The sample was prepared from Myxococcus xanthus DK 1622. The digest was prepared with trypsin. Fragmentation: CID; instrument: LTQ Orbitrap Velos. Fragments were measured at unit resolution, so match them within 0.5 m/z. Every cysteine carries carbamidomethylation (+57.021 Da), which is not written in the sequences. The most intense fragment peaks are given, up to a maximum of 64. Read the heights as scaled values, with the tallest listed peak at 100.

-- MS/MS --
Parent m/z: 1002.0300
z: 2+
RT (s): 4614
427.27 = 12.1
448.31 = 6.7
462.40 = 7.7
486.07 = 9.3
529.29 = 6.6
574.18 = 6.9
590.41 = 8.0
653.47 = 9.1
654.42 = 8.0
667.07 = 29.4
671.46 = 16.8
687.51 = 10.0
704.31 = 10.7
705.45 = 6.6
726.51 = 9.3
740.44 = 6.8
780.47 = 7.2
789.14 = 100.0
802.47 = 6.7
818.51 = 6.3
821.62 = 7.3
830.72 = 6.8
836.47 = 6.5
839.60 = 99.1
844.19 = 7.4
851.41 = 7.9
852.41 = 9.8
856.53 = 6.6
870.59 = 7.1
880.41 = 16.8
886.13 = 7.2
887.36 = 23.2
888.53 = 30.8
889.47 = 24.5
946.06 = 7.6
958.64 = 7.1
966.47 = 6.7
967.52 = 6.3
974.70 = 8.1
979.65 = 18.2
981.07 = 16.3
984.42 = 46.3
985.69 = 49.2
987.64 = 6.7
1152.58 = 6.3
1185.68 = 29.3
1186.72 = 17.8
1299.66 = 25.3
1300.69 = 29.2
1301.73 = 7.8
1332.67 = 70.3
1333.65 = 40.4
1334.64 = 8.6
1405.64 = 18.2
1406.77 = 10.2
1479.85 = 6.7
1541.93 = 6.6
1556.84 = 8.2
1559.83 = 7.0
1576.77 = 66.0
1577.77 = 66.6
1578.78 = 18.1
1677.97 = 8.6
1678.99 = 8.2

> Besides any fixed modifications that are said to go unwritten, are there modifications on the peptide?
The answer is no.

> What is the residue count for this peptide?
Residue count: 17.

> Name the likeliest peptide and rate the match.
LLVTPFPQQQFNQTADR
Assignment confidence: probable

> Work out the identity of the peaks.
mz,ion
789.14,y13^2+
839.60,y14^2+
1332.67,y11
1577.77,y13 iso1
1576.77,y13
1333.65,y11 iso1
667.07,y11^2+
1299.66,b11
979.65,y8
671.46,b6
427.27,b4
704.31,y6
653.47,b6-H2O
1677.97,y14
1678.99,y14 iso1
590.41,y5
851.41,y7
462.40,y4
1559.83,y13-NH3
1479.85,y12
1541.93,b13
1152.58,b10

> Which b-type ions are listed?
b4, b6, b10, b11 and b13.

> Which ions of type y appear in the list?
y4, y5, y6, y7, y8, y11, y12, y13 and y14.